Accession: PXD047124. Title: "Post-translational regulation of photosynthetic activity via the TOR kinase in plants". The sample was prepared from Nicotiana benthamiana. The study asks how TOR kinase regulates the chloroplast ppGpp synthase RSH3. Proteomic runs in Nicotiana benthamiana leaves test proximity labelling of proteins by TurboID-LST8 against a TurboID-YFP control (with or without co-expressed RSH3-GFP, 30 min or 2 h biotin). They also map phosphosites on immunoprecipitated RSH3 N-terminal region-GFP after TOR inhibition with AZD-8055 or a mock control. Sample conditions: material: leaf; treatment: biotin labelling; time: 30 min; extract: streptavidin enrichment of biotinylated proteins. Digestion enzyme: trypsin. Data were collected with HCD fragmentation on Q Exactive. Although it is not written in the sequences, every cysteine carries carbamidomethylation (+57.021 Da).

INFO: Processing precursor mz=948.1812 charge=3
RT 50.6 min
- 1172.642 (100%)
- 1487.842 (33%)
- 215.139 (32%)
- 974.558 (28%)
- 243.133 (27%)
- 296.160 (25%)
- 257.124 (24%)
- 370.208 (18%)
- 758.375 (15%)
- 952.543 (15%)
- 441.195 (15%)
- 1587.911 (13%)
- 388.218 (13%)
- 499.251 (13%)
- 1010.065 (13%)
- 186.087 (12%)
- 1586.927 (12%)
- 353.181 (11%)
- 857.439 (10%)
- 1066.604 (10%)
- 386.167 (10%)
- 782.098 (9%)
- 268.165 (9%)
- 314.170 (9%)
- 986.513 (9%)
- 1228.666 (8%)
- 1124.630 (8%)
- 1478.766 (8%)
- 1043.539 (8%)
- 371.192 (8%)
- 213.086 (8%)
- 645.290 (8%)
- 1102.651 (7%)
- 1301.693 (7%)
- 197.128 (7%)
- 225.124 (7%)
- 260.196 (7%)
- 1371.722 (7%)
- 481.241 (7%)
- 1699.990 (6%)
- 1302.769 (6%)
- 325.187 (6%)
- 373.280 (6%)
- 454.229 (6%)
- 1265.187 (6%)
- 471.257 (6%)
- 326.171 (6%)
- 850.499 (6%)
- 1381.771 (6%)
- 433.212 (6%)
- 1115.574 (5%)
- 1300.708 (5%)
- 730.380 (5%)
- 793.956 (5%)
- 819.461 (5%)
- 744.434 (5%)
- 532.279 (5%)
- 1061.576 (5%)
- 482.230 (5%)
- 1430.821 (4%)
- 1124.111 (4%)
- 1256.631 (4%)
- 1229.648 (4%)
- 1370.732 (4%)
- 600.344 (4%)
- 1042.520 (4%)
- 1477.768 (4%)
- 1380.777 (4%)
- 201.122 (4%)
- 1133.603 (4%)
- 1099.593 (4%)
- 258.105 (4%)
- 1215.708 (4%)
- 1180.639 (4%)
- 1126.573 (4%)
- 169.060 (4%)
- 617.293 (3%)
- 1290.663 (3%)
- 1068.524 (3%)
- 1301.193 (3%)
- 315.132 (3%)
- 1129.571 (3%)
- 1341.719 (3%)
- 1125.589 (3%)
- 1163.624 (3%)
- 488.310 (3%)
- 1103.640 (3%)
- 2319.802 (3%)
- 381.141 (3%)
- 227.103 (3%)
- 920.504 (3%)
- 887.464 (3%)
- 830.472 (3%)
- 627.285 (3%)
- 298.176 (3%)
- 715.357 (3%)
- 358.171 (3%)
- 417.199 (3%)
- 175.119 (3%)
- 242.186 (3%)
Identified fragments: {"y2 +IK": 260.196, "y3 +I": 373.280, "y4 +D": 488.310, "y8": 974.558, "y9 +K": 1102.651, "y11 +SL": 1302.769, "y13 +GA": 1430.821, "y14 +G": 1487.842, "y14^2+": 744.434, "y15 +V": 1586.927, "y15^2+": 793.956, "y16 +L": 1699.990, "y16^2+": 850.499, "y18^2+ +GF": 952.543, "y19^2+ +D": 1010.065, "y20^2+ +I": 1066.604, "y21^2+ +D": 1124.111, "y22^2+ +P": 1172.642, "y24^2+ +GQ": 1265.187, "y25^2+ +A": 1300.708, "b2 +EL": 243.133, "b3 +A": 314.170, "b4 +G": 371.192, "b5 +Q": 499.251, "b12": 1256.631, "y2-H2O": 242.186, "y22-H2O^2+": 1163.624, "b2-H2O": 225.124, "b3-H2O": 296.160, "b4-H2O": 353.181, "b5-H2O": 481.241, "b5-NH3": 482.230, "a2": 215.139, "a5": 471.257, "int. GQ": 186.087, "int. SL": 201.122, "int. PD": 213.086, "int. PE": 227.103, "int. AGQ": 257.124, "int. PDI": 326.171, "int. LAGQ": 370.208, "int. PDID": 441.195, "int. QPDI": 454.229, "int. PDIDGF": 645.290}
Ranking:
* ELAGQPDIDGFLVGGASLKPEFIDIIK - 0.99
Calculated monoisotopic mass: 2841.5164 Da; Precursor error: +1.9 ppm; Cleavages seen: 18 of 26; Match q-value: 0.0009; Observed mass: 2841.522 Da